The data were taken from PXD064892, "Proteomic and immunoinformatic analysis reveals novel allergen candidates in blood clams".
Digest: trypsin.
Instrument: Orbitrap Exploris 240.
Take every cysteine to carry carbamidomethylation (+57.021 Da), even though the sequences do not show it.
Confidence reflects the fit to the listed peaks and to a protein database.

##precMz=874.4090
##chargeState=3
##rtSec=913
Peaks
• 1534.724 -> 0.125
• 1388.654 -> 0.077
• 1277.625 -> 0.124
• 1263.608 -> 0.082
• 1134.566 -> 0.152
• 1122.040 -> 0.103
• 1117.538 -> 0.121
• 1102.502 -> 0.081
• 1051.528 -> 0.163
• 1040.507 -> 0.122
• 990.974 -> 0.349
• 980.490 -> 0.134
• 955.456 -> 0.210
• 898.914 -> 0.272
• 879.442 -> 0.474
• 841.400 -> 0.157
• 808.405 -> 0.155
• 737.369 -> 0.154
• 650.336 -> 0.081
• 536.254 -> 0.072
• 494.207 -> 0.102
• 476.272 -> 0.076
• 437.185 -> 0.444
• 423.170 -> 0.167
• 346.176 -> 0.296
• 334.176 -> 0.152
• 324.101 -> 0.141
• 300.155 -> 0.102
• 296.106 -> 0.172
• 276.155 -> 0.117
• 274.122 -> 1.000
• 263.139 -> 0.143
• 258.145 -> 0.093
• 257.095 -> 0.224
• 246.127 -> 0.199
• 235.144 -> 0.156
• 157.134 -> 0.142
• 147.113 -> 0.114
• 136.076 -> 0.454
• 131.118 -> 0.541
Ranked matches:
1. LCYVALDFEQEMQTAATSSSLEK [90%]
Mods: only the fixed ones; Chemical formula: C112H177N27O41S2; Calculated monoisotopic mass: 2620.2037 Da; Mass error: +0.6 ppm; Share of listed intensity explained: 39%; Bond coverage: 7 of 22; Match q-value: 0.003
Matched peaks: {"136.076": "Y immonium", "147.113": "y1", "246.127": "a2", "258.145": "y2-H2O", "274.122": "b2", "276.155": "y2", "300.155": "internal-ALD", "334.176": "internal-YVA", "423.170": "internal-CYV", "437.185": "b3", "476.272": "y4", "494.207": "internal-CYVA", "536.254": "b4", "650.336": "y6"}